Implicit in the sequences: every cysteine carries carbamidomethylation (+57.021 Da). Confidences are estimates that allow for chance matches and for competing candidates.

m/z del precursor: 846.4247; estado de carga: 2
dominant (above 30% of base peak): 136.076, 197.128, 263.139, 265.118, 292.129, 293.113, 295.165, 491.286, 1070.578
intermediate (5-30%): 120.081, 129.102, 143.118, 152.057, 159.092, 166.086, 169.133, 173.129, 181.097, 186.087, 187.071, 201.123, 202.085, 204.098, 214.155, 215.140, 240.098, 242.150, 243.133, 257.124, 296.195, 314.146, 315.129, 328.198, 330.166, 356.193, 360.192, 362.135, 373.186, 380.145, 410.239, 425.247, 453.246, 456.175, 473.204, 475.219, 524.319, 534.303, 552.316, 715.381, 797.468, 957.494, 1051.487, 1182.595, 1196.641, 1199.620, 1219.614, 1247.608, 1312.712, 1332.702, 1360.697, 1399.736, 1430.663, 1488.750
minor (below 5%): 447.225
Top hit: YESLELCRPVLQQG
Certainty: secure, 99%
Modified residues: only the fixed ones
Formula: C73H118N20O24S
Monoisotopic mass: 1690.8349 Da
Explained intensity: 60%
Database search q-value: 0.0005
Observed mass: 1690.835 Da
Fragment annotation: imm(Y) = 136.076; b2 = 293.113; a2 = 265.118; internal PV = 197.128; y9 = 1070.578; y10 = 1199.620; y12 = 1399.736; y8 = 957.494; internal PV-CO = 169.133; internal QQ = 257.124; y2-H2O = 186.087; b11 = 1360.697; b3-H2O = 362.135; y2-NH3 = 187.071; y2 = 204.098; b3 = 380.145; b12 = 1488.750; b10 = 1247.608; internal SL = 201.123; y3-H2O = 314.146; a11 = 1332.702; internal SL-CO = 173.129; a10 = 1219.614; b8 = 1051.487; internal LQ = 242.150; y7 = 797.468; y3-NH3 = 315.129; internal ESL = 330.166; internal LE = 243.133; internal LQ-CO = 214.155; y11 = 1312.712; internal LE-CO = 215.140; y10-NH3 = 1182.595; b4-H2O = 475.219

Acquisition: The analysed material came from Mus musculus. Sample details: strain: NOD; material: pancreatic islets. The proteins had been digested by trypsin. The spectra were recorded on timsTOF. Multiply charged fragments may be listed at their singly charged m/z, since the data were charge-deconvoluted.